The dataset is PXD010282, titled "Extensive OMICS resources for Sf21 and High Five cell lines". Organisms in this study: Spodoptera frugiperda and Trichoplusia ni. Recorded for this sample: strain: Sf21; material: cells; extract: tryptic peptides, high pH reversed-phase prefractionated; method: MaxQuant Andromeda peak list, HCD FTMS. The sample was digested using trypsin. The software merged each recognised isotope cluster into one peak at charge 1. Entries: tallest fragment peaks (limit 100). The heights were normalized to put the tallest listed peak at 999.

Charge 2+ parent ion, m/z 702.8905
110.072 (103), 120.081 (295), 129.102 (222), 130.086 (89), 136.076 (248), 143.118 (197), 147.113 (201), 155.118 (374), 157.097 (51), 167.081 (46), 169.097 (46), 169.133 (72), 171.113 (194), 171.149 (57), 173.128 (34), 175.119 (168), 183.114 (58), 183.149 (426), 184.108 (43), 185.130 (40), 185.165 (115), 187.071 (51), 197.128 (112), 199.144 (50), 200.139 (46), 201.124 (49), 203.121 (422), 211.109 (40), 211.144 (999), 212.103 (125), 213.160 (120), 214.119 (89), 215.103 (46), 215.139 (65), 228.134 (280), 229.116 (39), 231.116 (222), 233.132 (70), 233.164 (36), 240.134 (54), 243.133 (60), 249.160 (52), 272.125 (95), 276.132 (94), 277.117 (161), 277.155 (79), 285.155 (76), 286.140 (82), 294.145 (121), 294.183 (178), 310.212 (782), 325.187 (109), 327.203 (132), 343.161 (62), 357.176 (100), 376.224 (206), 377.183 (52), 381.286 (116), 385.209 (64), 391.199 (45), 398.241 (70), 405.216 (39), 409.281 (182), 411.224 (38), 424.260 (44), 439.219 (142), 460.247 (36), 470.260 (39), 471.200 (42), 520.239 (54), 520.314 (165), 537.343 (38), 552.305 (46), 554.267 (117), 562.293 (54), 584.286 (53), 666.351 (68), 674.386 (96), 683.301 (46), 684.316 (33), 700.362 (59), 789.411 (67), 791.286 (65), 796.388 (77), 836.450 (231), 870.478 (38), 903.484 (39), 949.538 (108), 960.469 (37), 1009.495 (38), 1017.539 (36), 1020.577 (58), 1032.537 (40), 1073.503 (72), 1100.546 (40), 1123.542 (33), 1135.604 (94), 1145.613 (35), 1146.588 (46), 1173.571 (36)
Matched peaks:
  129.102 y(1)-H2O
  130.086 y(1)-NH3
  136.076 immonium Y
  143.118 a(2)
  147.113 y(1)
  171.113 b(2)
  385.209 b(4)
  439.219 y(3)
  552.305 y(4)
  666.351 y(5)
  836.450 y(7)
  949.538 y(8)
  1020.577 y(9)
  1135.604 y(10)
Peptide call: LGVDALGLNIYEK
Assignment confidence: 0.99
PTMs: none; Bonds covered: 9 of 12; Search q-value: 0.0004; Observed mass: 1403.766 Da; Termini: one end was not made by the enzyme